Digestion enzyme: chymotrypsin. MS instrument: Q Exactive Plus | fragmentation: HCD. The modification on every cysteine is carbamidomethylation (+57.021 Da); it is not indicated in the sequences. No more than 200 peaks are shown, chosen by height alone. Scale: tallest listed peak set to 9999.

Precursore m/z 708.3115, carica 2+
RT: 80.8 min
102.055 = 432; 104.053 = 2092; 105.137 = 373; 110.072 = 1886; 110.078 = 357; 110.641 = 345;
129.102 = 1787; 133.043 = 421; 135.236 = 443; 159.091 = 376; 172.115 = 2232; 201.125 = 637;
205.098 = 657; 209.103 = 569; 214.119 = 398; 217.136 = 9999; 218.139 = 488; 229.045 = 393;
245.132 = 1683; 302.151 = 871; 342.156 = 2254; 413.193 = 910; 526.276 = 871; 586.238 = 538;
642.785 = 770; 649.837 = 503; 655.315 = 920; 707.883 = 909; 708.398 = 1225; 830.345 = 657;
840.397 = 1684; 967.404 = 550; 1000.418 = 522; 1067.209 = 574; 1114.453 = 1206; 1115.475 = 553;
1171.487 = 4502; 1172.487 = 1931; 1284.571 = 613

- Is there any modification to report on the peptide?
  None to report.

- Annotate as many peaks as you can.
  102.055 imm E | 104.053 imm M | 110.072 imm H | 133.043 imm C(cam) | 159.091 imm W | 205.098 y1+ | 209.103 int AH | 217.136 a2+ | 218.139 a2+ 13C | 245.132 b2+ | 302.151 b3+ | 342.156 y2+ | 413.193 y3+ | 526.276 y4+ | 586.238 y11++ | 642.785 y12++ | 655.315 y5+ | 840.397 y7+ | 1000.418 y8+ | 1114.453 y10+ | 1171.487 y11+ | 1172.487 y11+ 13C | 1284.571 y12+

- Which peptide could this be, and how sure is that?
  MLGGGCGQELAHW
Confidence: very high
Alternative assignments: none

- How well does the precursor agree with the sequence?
  The calculated m/z equals 708.3134; accordingly, the error equals -2.6 ppm.

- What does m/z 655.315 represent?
  Peak at m/z 655.315, assigned y5+: the last 5 residues (ELAHW), charge 1+.

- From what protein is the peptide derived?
  Sarcosine dehydrogenase, mitochondrial (SARDH, Q9UL12), residues 415 to 427.